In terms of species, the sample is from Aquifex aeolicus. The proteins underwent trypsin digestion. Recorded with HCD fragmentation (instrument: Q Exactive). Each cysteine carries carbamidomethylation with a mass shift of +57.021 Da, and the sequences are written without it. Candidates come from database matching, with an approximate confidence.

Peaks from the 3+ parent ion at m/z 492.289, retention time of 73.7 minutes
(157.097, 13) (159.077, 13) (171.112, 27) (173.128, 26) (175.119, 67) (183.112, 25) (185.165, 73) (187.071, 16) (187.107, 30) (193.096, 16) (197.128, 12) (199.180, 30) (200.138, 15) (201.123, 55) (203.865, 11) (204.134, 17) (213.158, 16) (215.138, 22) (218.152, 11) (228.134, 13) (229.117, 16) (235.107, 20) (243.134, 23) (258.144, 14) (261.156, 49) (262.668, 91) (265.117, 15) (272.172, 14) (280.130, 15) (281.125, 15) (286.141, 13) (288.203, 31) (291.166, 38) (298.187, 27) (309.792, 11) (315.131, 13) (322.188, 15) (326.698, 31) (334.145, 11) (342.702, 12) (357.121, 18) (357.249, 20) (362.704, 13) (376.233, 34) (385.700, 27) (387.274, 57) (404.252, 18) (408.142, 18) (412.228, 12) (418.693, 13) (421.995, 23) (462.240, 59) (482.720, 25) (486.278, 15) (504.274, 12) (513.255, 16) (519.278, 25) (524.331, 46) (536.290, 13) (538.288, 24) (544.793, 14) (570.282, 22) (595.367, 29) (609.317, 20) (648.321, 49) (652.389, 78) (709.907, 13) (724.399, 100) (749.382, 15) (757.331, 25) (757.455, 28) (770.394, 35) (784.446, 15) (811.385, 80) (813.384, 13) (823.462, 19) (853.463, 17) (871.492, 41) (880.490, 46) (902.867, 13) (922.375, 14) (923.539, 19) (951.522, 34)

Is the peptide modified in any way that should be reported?
No reportable modification.

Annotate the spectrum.
175.119 -> y1+ | 288.203 -> y2+ | 387.274 -> y3+ | 524.331 -> y4+ | 262.668 -> y4++ | 652.389 -> y6+ | 326.698 -> y6++ | 376.233 -> y7++ | 213.158 -> b2+ | 298.187 -> b5++ | 724.399 -> b6+ | 362.704 -> b6++ | 823.462 -> b7+ | 880.490 -> b8+ | 951.522 -> b9+ | 544.793 -> b10++ | 536.290 -> b10-NH3++ | 185.165 -> a2+ | 486.278 -> prec-H2O+++ | 228.134 -> internal VGA | 286.141 -> internal EVG

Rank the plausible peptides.
#1 LVRPEEVGAHVLR, 99%
Probable co-eluting peptide: GIYEDISGK/2 at m/z 491.25, with 171.112 -> b2+ | 204.134 -> y2+ | 291.166 -> y3+ | 404.252 -> y4+ | 519.278 -> y5+ | 648.321 -> y6+ | 811.385 -> y7+